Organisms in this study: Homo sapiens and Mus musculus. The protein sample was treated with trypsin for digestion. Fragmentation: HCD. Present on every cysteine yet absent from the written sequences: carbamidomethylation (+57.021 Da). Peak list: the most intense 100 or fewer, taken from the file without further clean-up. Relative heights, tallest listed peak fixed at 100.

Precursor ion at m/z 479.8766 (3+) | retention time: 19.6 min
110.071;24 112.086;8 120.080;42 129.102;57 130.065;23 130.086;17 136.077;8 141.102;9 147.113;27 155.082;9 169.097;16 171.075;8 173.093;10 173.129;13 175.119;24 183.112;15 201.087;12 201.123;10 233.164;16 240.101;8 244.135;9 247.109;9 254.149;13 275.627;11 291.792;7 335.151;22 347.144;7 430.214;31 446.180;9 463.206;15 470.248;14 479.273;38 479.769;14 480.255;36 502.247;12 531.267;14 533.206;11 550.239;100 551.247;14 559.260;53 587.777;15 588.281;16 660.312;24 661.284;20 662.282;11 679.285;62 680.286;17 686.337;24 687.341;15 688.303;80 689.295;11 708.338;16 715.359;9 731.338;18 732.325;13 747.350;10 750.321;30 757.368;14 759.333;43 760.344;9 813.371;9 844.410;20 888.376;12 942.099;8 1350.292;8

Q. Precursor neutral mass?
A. Mass (neutral) 1436.608 Da, computed as (m/z − 1.00728) × 3.

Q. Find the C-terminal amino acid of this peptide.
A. Arginine (R).

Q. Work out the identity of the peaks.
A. y_4 (550.239) | b_5 (688.303) | y_5 (679.285) | b_4 (559.260) | b_6 (759.333) | b_3 (430.214) | y_6 (750.321) | y_1 (175.119) | a_5 (660.312) | y_2 (335.151) | y_5-H2O (661.284) | y_5 isotope (680.286) | y_3 (463.206) | y_4 isotope (551.247) | a_4 (531.267) | b_7 (888.376) | EA internal (201.087) | y_5-H2O isotope (662.282) | y_4(2+) (275.627) | y_4-NH3 (533.206) | EA-CO internal (173.093) | y_3-NH3 (446.180) | imm(R-NH3) (112.086)

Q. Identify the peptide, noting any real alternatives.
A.
#1 RSWEEAESQCR, secure

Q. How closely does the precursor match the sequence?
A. We calculate m/z 479.8774, so the error is -1.6 ppm.

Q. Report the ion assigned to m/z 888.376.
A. m/z: 888.376 | Ion: b_7 | Description: the first 7 residues (RSWEEAE), charge 1+

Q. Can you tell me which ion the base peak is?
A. m/z 550.239 represents y_4, namely the last 4 residues (SQCR), charge 1+.

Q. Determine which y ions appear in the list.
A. y1, y2, y3, y4, y5 and y6.